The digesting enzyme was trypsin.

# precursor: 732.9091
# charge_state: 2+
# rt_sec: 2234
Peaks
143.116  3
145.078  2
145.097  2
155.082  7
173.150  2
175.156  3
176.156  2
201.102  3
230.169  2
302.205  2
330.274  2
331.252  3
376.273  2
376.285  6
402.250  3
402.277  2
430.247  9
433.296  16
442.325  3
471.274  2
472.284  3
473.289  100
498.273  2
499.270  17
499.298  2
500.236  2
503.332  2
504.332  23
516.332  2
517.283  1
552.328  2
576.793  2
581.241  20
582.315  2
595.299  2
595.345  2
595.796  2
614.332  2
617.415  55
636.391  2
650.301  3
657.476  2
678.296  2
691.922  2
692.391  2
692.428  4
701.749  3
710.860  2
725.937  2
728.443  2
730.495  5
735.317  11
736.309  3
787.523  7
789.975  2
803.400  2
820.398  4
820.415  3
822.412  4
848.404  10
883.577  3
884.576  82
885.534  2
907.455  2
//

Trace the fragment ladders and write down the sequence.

The neutral mass is 1463.804 Da for the 2+ precursor at m/z 732.9091.

Beginning at water plus a proton (19.018), read the y ions from the C-terminus:
y1 376.273: +357.255 = K(+229.16)
y2 433.296: +57.023 = G
y3 504.332: +71.036 = A
y4 617.415: +113.083 = L/I
y5 730.495: +113.080 = L/I
y6 787.523: +57.028 = G
y7 884.576: +97.053 = P
From the last y ion to the intact peptide (MH+): 580.23 = a stretch of undetermined residues

In the b series, reading runs from the N-terminus and begins at a proton (1.007):
b2 430.247: +429.240 = a mass that would fit A + E, after taking off the terminal +229.16
b3 581.241: +150.994 = C(+47.98)
b4 678.296: +97.055 = P
b5 735.317: +57.021 = G
b6 848.404: +113.087 = L/I

From these steps alone: (429.240 Da)C[Trioxidation]PGLLAGK[TMT6plex]. L = Leu or Ile.

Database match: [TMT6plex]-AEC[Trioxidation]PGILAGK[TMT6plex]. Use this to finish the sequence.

- [TMT6plex]-AE: calculated 429.243, observed 429.240
The whole peptide comes to 1463.806 Da, against 1463.804 measured.

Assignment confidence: 90%
Peaks accounted for:
ion	m/z
internal PG	155.082
tag ion	230.169
y1	376.273
a2	402.250
b2	430.247
y2	433.296
y3	504.332
b3	581.241
y4	617.415
a4	650.301
b4	678.296
y5	730.495
b5	735.317
y6	787.523
b6	848.404
y7	884.576